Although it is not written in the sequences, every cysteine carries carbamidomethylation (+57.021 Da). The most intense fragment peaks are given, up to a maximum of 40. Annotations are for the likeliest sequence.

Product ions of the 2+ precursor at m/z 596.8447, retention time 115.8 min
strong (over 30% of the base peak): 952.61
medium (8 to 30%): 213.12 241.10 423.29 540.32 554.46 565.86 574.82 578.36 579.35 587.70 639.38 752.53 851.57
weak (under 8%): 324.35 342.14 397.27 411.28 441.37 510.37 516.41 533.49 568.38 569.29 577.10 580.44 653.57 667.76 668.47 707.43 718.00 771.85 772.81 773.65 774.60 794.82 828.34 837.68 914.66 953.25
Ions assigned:
411.28 → y3
540.32 → y4
639.38 → y5
752.53 → y6
851.57 → y7
952.61 → y8
533.49 → y9 2+
241.10 → b2
342.14 → b3
441.37 → b4
554.46 → b5
653.57 → b6
324.35 → b3-H2O
423.29 → b4-H2O
213.12 → a2
587.70 → parent-H2O 2+
Assignment: (+26)-TITVLVETYK
Assignment confidence: medium, 75%
Measured neutral mass: 1191.675 Da

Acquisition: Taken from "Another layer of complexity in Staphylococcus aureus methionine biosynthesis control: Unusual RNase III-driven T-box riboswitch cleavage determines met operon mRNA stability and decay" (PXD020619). The sample was taken from Staphylococcus aureus subsp. aureus str. Newman. The proteins underwent trypsin digestion. Fragmentation was carried out by CID. The fragment scans are low resolution (about ±0.5 m/z).